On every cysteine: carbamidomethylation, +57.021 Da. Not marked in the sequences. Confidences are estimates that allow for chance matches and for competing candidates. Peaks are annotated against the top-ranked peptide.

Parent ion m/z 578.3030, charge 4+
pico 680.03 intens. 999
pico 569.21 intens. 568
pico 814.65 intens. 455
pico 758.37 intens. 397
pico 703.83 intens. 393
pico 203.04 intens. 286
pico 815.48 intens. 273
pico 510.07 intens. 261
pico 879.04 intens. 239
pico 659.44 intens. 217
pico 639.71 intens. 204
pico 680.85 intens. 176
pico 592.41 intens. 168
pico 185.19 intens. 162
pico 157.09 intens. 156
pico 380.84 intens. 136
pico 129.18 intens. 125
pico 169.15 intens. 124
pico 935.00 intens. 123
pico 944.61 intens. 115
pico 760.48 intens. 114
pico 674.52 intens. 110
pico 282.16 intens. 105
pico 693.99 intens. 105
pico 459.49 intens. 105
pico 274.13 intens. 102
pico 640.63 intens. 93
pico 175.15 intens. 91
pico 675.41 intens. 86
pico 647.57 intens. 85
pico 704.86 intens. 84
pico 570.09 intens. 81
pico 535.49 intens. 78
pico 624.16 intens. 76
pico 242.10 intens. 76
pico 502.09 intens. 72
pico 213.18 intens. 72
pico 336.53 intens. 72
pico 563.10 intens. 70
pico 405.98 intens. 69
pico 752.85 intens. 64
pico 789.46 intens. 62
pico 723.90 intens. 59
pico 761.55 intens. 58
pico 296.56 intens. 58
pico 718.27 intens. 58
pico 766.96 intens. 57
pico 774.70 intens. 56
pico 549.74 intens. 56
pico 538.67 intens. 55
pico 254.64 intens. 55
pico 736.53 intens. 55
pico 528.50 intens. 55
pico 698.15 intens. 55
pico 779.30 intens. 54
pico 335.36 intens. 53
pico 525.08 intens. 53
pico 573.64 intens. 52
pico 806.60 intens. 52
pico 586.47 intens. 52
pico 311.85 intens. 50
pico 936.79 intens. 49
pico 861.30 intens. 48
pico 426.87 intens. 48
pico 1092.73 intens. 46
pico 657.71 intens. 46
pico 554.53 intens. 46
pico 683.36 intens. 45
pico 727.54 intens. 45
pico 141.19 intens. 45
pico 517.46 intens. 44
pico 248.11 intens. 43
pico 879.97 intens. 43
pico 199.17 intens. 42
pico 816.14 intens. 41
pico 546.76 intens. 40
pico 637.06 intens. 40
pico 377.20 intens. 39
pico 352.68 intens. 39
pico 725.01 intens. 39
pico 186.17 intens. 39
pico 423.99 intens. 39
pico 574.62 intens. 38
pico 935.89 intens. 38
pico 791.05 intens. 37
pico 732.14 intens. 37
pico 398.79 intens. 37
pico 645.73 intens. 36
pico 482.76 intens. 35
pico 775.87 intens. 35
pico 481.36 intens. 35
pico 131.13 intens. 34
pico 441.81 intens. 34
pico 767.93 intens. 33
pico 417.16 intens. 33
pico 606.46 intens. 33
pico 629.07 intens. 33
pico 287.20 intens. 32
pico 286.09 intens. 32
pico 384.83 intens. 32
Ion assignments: 157.09 y1-H2O+, 175.15 y1+ or a2+, 185.19 b2-H2O+, 203.04 b2+, 274.13 b3+, 335.36 y2+, 380.84 y7++, 592.41 y5+, 637.06 y11++, 647.57 y17+++, 680.03 y18+++, 683.36 b7+, 703.83 y19+++, 760.48 y7+, 761.55 y7+ isotope, 814.65 y14++, 935.00 y16++
ID: SDAPALKIELNRLEPAGEACR - 0.99
Theoretical neutral mass: 2309.1798 Da | Mass error: +1.3 ppm | Measured neutral mass: 2309.183 Da | Order not shown by the fragments: S1-D2, L6-K7, I8-L10, N11-E14, P15-A16, G17-A19, C20-R21

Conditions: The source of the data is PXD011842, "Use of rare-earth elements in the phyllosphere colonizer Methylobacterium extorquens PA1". Organism of origin: Methylorubrum extorquens PA1. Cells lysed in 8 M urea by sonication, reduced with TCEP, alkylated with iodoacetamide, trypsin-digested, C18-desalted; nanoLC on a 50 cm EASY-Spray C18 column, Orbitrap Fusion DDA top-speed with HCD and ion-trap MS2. The peptides come from proteins digested with trypsin. Data were collected with HCD fragmentation on Orbitrap Fusion. Fragments were measured at unit resolution, so match them within 0.5 m/z.